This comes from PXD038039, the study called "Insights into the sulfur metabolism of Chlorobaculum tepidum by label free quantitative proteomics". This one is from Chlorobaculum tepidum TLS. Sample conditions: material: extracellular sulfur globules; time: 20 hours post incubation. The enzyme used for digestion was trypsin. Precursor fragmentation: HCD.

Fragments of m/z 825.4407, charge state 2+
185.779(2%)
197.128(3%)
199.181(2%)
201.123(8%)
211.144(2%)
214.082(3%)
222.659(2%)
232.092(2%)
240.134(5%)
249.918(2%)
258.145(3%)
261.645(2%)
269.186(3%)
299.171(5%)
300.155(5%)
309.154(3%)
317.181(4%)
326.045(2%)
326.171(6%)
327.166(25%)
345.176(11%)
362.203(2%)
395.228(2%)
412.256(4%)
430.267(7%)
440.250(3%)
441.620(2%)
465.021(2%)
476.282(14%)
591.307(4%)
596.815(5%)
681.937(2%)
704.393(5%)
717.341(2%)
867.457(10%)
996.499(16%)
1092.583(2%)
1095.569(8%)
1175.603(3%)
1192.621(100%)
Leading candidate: LSGSIPVEYLDSTIR
Confidence: 0.99
Molecular formula: C73H120N18O25
Calculated mass: 1648.8672 Da
Explained intensity: 83%
Cleavages seen: 10 of 14
Protein: Dicarboxylate transport domain-containing protein (CT1721, Q8KBR3)
Protein positions: 277-291
Neutral mass: 1648.867 Da
Peak labels:
int PV 197.128
b2 201.123
int IP 211.144
int SGS-H2O 214.082
int SGS 232.092
b3-H2O 240.134
b3 258.145
a4 317.181
int PVE 326.171
b4-H2O 327.166
b4 345.176
b5-H2O 440.250
y4 476.282
y5 591.307
y10++ 596.815
y6 704.393
int PVEYLD 717.341
y7 867.457
y8 996.499
y9 1095.569
y10-NH3 1175.603
y10 1192.621